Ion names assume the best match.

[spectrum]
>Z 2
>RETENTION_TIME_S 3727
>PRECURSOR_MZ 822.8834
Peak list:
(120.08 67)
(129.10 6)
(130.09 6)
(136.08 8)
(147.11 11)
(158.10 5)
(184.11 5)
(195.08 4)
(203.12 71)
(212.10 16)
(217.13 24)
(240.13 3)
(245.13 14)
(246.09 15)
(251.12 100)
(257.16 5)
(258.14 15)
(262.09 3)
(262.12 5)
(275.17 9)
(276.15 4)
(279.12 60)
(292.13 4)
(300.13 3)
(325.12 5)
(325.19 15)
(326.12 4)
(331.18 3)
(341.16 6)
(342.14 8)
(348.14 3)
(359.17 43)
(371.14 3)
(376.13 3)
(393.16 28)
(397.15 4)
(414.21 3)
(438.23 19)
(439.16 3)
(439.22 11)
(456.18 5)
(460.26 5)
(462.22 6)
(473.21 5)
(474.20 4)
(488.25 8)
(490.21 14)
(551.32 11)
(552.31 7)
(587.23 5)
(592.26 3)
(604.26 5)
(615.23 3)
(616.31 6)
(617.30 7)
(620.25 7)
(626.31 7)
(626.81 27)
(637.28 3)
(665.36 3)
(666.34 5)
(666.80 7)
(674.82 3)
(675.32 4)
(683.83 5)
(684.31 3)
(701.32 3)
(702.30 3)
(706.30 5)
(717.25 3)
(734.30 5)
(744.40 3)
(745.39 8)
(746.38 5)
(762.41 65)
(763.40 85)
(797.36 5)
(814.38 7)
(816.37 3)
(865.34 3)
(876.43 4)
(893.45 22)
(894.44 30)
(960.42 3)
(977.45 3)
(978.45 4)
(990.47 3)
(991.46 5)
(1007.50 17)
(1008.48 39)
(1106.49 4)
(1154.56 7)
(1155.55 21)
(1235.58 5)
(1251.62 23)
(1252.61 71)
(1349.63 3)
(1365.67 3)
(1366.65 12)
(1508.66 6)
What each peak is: y1 at 147.11, y2 at 275.17, y3 at 438.23, y4 at 551.32, y5 at 665.36, y6 at 762.41, y7 at 893.45, y8 at 1008.48, y9 at 1155.55, y10 at 1252.61, y10^2 at 626.81, y11 at 1366.65, y11^2 at 683.83, b2 at 279.12, b3 at 393.16, b4 at 490.21, b5 at 637.28, y1-H2O at 129.10, y1-NH3 at 130.09, y2-H2O at 257.16, y2-NH3 at 258.14, y6-NH3 at 745.39, y7-NH3 at 876.43, y8-NH3 at 991.46, y10-NH3 at 1235.58, y11-NH3 at 1349.63, b3-NH3 at 376.13, b5-NH3 at 620.25, b6-H2O at 734.30, b7-H2O at 865.34, a2 at 251.12, a4 at 462.22, int NP-CO at 184.11, int NP at 212.10, int PF-CO at 217.13, int PF at 245.13, int MN at 246.09, int YQ at 292.13, int PNL at 325.19, int NPF at 359.17, int NPFN(+0.98) at 474.20, int PNLY at 488.25, int PNLYQ at 616.31, immonium F at 120.08, immonium Y at 136.08
Ranked matches:
1. FMNPFN(+0.98)MPNLYQK [more likely than not, 80%]
2. FMNPFNMPN(+0.98)LYQK [less likely, 15%]
The fragments leave the site open.
Protein's organism: Homo sapiens

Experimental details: Sampled organism(s): Homo sapiens. The enzyme used for digestion was trypsin. Frag. method: HCD.